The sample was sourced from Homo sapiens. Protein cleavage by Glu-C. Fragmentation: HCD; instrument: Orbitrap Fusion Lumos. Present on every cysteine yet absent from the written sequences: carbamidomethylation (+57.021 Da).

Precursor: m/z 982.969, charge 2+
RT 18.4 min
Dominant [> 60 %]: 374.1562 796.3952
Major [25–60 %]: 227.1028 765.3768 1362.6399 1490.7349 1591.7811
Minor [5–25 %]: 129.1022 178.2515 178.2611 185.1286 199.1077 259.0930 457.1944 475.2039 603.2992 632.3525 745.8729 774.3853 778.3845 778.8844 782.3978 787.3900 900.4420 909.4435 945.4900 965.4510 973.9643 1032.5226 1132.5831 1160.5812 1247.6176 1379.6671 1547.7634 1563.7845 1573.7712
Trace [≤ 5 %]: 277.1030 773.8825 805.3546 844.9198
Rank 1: IASGFRQGGASQSDKTPEE (confident)
Chemical formula: C81H129N25O32
Intensity explained: 80%
Backbone bonds with an ion: 11 of 18
Neutral mass: 1963.923 Da
Peak assignments:
277.1030 → y2 +EE
374.1562 → y3 +P
475.2039 → y4 +T
603.2992 → y5 +K
805.3546 → y7 +SD
185.1286 → b2 +IA
632.3525 → b6
945.4900 → b10
1032.5226 → b11 +S
1160.5812 → b12 +Q
1247.6176 → b13 +S
1362.6399 → b14 +D
1490.7349 → b15 +K
745.8729 → b15^2
1591.7811 → b16 +T
796.3952 → b16^2
844.9198 → b17^2 +P
909.4435 → b18^2 +E
259.0930 → y2-H2O
457.1944 → y4-H2O
1573.7712 → b16-H2O
787.3900 → b16-H2O^2
900.4420 → b18-H2O^2
1132.5831 → a12
1563.7845 → a16
973.9643 → precursor-H2O^2
199.1077 → TP internal
227.1028 → PE internal